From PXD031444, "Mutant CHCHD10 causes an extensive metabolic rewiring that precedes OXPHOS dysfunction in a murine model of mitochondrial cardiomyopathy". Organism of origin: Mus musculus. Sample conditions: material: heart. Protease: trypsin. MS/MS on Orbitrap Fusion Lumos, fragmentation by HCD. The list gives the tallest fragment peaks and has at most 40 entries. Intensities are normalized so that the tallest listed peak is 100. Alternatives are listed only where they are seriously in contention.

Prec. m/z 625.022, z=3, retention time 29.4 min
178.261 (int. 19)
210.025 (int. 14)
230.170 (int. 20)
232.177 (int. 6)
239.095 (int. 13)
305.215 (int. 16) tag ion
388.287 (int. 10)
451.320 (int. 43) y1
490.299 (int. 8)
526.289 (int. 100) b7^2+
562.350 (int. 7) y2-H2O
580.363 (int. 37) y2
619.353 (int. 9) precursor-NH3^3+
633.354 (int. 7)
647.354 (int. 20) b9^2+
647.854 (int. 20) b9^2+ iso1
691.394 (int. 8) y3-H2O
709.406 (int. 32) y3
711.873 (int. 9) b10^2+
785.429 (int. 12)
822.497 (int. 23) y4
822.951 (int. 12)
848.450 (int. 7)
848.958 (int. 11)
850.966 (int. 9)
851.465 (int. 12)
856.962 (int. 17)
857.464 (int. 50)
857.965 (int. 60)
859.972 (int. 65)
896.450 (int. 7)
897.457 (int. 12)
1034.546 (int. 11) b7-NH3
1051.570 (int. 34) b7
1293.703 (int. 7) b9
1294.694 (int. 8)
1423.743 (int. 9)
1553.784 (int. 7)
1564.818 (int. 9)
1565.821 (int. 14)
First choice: [TMTpro]-RLSSTSDIEEK[TMTpro]
Confidence: fairly confident, 90%
Close rivals: none close
Elemental formula: C67[13C]14H139N17[15N]4O28 | Calculated mass: 1872.0450 Da | Share of listed intensity explained: 47% | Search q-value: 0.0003 | Organism: Mus musculus | Order not shown by the fragments: R1-D7